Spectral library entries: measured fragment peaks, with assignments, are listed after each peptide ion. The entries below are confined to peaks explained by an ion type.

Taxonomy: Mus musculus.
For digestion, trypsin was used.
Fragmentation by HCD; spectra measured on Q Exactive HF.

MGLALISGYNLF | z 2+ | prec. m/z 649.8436
120.081;1.00 <imm F>
136.076;0.37 <imm Y>
166.086;0.51 <y1>
183.114;0.07 <int IS-H2O>
185.129;0.05 <int LA>
189.069;0.17 <b2>
193.098;0.09 <int GY-CO>
200.139;0.15 <int NL-CO>
201.123;0.05 <int IS>
221.092;0.06 <int GY>
228.134;0.11 <int NL>
242.150;0.20 <int GLA>
274.157;0.05 <a3>
278.113;0.10 <int YN>
279.172;0.11 <y2>
284.139;0.14 <b3-H2O>
302.152;0.33 <b3>
308.125;0.07 <int SGY>
335.135;0.10 <int GYN>
345.197;0.07 <a4>
355.234;0.16 <int GLAL>
373.190;0.25 <b4>
376.189;0.05 <y3-NH3>
422.166;0.12 <int SGYN>
458.279;0.17 <a5>
486.275;0.20 <b5>
571.363;0.05 <a6>
599.359;0.05 <b6>
796.384;0.11 <y7-NH3>
Estimated probability: 99%

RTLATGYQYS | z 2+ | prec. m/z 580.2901
136.076;1.00 <imm Y>
251.102;0.04 <y2-H2O>
269.113;0.13 <y2>
291.670;0.03 <b6-H2O²⁺>
442.280;0.04 <b4>
543.331;0.04 <b5>
600.348;0.22 <b6>
735.416;0.08 <a7>
763.411;0.13 <b7>
863.474;0.15 <a8>
891.468;0.27 <b8>
Estimated probability: 98%

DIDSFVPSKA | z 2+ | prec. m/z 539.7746
120.081;0.48 <imm F>
200.139;0.05 <y2-H2O>
201.124;1.00 <a2>
218.151;0.14 <y2>
229.118;0.15 <b2>
305.183;0.06 <y3>
313.187;0.21 <int PSK>
332.124;0.10 <int DSF-H2O>
350.135;0.04 <int DSF>
402.235;0.51 <y4>
501.305;0.05 <y5>
850.433;0.08 <y8>
Estimated probability: 99%

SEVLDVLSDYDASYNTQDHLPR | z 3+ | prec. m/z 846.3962
136.076;0.38 <imm Y>
173.129;0.08 <int LS-CO>
175.119;0.23 <y1>
183.114;0.08 <int LS-H2O>
185.165;0.17 <int VL-CO>
187.108;0.15 <int DV-CO>
189.087;0.39 <a2>
201.124;0.19 <int LS>
213.160;0.12 <int VL>
215.103;0.10 <int DV>
217.082;1.00 <b2>
229.118;0.14 <int EV>
272.172;0.44 <y2>
279.097;0.08 <int DY>
298.137;0.11 <b3-H2O>
316.150;0.51 <b3>
328.187;0.32 <int VLD>
385.255;0.14 <y3>
522.315;0.24 <y4>
526.251;0.07 <b5-H2O>
544.260;0.07 <b5>
637.341;0.07 <y5>
790.360;0.08 <y13²⁺>
866.455;0.08 <y7>
891.381;0.08 <y15²⁺>
891.890;0.10 <y15²⁺ isotope>
947.930;0.10 <y16²⁺>
948.427;0.15 <y16²⁺ isotope>
980.484;0.15 <y8>
1143.553;0.10 <y9>
1230.576;0.13 <y10>
1301.632;0.11 <y11>
Estimated probability: 99%